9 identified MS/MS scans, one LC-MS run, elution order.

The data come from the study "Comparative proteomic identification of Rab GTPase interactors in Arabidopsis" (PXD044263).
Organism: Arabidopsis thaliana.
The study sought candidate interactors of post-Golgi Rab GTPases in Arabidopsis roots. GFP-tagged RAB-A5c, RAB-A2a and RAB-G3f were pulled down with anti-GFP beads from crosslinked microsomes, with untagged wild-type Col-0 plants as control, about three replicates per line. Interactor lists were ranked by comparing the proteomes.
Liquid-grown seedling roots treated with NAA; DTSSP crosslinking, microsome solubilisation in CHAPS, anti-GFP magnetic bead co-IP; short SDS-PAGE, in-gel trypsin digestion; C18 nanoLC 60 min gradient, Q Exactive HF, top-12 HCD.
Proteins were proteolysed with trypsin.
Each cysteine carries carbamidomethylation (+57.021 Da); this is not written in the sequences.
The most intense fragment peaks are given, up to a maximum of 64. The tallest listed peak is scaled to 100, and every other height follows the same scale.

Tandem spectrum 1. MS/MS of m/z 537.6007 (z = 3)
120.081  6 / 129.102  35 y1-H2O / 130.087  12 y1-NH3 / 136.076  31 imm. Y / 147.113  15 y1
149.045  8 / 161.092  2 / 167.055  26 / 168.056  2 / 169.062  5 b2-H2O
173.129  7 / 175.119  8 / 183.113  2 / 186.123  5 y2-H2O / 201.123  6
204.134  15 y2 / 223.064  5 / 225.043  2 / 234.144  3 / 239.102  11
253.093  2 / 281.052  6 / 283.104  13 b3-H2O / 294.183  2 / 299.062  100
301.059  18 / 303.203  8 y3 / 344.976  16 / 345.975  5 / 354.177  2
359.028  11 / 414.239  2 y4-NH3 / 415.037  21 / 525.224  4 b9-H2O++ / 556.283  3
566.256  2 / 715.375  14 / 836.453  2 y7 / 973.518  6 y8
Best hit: EGNVTHHEYIQVGK, 0.90
Intensity explained: 34%
Precursor neutral mass: 1609.780 Da

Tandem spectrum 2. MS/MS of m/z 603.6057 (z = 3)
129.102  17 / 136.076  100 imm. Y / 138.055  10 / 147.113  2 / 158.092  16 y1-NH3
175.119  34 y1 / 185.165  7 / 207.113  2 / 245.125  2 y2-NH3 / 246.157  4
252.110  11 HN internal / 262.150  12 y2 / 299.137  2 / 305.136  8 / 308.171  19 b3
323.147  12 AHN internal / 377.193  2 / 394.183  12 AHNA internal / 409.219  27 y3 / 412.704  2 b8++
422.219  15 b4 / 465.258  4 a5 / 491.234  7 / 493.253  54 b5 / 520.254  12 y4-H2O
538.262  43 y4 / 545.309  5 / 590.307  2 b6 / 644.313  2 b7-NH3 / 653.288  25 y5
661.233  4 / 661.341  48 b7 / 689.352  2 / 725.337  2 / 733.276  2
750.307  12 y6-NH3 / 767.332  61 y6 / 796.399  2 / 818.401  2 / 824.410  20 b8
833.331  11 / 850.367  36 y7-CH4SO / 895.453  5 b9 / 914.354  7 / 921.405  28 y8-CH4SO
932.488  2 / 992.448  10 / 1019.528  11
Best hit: VAHNAPAYAM(ox)NDEFSR, 0.99
Intensity explained: 83%
Precursor neutral mass: 1807.795 Da

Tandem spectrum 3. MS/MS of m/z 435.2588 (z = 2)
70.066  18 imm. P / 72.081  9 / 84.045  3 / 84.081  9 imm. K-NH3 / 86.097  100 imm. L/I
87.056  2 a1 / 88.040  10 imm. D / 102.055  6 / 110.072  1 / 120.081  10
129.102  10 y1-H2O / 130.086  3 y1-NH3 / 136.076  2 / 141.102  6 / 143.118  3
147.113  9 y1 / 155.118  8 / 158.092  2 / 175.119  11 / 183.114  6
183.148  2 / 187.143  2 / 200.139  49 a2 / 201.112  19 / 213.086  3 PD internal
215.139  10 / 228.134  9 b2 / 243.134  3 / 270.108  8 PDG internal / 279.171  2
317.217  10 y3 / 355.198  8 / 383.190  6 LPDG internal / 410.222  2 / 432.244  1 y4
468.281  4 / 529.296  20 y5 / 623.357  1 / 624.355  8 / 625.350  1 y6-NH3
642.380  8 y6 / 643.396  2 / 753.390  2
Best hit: NILPDGIK, 0.98
Intensity explained: 68%
Precursor neutral mass: 868.503 Da

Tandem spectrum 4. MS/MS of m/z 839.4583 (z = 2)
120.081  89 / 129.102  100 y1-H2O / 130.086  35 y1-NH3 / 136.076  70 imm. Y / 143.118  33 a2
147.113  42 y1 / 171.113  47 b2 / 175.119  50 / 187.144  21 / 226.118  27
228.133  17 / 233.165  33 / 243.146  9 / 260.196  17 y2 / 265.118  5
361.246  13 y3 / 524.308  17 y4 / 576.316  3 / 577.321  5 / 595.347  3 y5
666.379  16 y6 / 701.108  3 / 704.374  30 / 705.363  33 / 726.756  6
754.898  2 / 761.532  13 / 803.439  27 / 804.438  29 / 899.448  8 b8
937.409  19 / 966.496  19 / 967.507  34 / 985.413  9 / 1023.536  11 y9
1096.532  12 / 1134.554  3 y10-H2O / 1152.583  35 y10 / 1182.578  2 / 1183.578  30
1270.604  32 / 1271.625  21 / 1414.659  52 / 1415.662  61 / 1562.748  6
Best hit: AVINKEEDIAAYTIK, 0.99
Intensity explained: 39%
Precursor neutral mass: 1676.902 Da

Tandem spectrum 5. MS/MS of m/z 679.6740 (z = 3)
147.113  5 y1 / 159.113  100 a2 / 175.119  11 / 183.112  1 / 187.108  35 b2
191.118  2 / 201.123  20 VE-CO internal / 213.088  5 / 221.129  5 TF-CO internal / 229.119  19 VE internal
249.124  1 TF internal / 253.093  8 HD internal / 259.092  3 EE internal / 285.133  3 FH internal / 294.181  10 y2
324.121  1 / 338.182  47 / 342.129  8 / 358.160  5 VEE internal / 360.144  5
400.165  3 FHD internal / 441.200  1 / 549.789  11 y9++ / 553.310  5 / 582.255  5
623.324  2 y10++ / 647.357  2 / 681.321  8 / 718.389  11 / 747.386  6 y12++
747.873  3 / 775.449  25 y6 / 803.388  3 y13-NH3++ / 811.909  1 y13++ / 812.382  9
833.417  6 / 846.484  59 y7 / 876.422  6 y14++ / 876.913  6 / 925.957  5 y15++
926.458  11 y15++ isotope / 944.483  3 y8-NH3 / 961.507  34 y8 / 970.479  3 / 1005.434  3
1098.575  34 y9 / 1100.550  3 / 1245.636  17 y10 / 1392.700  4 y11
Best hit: SVVEETFFHDAPLRDFK, 0.99
Intensity explained: 75%
Precursor neutral mass: 2036.000 Da

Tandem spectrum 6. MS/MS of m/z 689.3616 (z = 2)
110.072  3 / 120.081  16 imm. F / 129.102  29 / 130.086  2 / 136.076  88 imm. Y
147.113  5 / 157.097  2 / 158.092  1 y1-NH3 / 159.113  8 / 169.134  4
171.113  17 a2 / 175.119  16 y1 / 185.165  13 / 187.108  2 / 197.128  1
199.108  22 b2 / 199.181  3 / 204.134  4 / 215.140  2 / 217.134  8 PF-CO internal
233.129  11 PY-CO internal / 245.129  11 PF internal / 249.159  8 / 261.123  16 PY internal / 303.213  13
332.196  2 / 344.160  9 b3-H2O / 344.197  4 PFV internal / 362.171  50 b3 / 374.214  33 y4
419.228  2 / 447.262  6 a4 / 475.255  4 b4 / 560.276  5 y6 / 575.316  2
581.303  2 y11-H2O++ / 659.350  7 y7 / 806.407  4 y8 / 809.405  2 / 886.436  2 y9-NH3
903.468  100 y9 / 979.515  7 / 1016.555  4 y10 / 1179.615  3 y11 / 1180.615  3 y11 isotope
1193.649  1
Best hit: TPYIPFVADAAGR, 0.99
Intensity explained: 79%
Precursor neutral mass: 1376.709 Da

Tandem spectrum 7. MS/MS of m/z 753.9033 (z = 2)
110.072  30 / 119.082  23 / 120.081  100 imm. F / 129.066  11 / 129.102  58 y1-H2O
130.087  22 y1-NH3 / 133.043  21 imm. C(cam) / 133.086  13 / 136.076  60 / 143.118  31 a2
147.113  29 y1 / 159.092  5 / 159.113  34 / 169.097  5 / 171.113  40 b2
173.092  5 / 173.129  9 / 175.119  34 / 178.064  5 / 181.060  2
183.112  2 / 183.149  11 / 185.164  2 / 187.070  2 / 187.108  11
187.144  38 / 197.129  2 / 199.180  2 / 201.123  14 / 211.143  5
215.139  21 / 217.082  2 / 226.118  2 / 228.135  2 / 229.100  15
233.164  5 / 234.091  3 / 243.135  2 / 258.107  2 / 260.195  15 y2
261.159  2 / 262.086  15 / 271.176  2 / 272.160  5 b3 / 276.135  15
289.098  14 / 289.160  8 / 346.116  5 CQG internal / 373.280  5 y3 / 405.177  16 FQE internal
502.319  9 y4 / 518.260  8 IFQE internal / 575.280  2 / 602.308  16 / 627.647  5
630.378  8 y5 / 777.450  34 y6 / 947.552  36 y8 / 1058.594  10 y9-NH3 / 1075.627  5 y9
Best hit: VATCQGIFQEILK, 0.99
Intensity explained: 50%
Precursor neutral mass: 1505.792 Da

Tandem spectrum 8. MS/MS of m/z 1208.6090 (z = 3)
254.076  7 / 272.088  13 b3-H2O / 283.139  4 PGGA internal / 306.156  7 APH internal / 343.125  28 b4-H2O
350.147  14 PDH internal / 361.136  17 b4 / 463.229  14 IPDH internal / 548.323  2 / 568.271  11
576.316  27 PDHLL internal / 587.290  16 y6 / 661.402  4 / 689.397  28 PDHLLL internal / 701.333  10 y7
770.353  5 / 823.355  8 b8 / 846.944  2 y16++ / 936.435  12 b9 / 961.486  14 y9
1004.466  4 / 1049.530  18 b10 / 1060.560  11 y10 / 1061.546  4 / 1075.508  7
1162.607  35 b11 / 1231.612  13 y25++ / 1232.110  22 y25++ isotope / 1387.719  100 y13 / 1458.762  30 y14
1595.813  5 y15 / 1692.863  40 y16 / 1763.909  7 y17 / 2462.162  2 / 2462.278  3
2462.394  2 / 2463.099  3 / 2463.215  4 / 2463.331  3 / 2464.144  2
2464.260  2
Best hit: DSSAIPDHLLLPGGAVADMAPHAPMVVFINPNSGGR, 0.90
Intensity explained: 89%
Precursor neutral mass: 3622.805 Da

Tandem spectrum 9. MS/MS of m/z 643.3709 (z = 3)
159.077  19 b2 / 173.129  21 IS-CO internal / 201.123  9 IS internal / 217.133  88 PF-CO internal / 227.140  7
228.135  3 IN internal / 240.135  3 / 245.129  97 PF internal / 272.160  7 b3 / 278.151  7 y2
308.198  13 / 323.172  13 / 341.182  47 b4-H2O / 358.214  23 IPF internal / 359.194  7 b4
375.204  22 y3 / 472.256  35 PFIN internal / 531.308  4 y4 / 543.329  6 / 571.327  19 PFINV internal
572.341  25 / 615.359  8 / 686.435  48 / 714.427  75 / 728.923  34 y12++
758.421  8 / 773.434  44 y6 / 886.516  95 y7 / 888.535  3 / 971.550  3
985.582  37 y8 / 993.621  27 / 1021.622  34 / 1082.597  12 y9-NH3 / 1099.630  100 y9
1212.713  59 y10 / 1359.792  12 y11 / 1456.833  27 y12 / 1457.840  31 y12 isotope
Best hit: TGISIPFINVLELRPMK, 0.99
Intensity explained: 76%
Precursor neutral mass: 1927.091 Da